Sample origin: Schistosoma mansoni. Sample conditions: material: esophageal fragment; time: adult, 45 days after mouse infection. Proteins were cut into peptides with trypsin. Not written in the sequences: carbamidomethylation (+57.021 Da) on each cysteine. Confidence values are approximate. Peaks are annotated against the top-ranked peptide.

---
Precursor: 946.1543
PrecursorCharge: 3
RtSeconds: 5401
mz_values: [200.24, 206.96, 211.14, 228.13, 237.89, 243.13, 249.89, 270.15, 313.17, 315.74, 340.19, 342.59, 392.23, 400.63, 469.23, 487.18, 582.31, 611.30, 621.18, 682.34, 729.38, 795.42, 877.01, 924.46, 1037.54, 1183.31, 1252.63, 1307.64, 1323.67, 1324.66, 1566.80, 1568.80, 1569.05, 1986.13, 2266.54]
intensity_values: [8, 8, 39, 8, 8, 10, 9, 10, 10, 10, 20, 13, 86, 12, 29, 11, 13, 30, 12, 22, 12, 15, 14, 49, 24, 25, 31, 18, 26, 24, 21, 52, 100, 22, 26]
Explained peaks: 611.30 y5 | 682.34 y6 +A | 795.42 y7 +L | 924.46 y8 +E | 1037.54 y9 +I | 1252.63 y11 +SQ | 1323.67 y12 +A | 211.14 b2 +PI | 340.19 b3 +E | 469.23 b4 +E | 582.31 b5 +L | 729.38 b6 +F | 1566.80 b14-H2O | 228.13 internal VQ | 243.13 internal IE
First choice: PIEELFVQSIDELASQIELAHQNGR, 99%
Bonds covered: 12 of 24
From protein: Thioredoxin domain-containing protein 17 (G4V5Q2)
Observed mass: 2835.441 Da